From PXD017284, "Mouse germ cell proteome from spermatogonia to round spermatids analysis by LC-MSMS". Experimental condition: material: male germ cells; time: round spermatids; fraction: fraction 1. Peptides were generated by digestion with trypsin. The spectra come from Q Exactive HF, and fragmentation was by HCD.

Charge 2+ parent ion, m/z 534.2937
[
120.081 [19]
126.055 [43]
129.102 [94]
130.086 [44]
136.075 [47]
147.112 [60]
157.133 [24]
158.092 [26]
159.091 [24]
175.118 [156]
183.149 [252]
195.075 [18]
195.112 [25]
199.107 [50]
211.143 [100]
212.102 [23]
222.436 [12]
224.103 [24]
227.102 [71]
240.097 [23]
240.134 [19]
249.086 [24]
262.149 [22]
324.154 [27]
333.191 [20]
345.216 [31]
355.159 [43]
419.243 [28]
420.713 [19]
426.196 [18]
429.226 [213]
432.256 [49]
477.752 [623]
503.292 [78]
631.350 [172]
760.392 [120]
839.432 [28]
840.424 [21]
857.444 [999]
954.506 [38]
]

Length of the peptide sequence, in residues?
10 residues.

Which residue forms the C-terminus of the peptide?
Arginine, R.

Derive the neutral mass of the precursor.
By the relation M = (m/z − 1.00728) × 2, M is 1066.573 Da.

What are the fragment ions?
| m/z | ion |
|---|---|
| 175.12 | y1 +R |
| 432.26 | y4 +SAV |
| 503.29 | y5 +A |
| 631.35 | y6 +Q |
| 760.39 | y7 +E |
| 857.44 | y8 +P |
| 429.23 | y8^2 |
| 954.51 | y9 +P |
| 477.75 | y9^2 |
| 211.14 | b2 +LP |
| 158.09 | y1-NH3 |
| 839.43 | y8-H2O |
| 840.42 | y8-NH3 |
| 420.71 | y8-NH3^2 |
| 183.15 | a2 |
| 195.11 | internal PP |
| 199.11 | internal PE-CO |
| 227.10 | internal PE |
| 324.15 | internal PPE |
| 355.16 | internal PEQ |
| 426.20 | internal PEQA |

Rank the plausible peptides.
1. LPPEQASAVR	0.99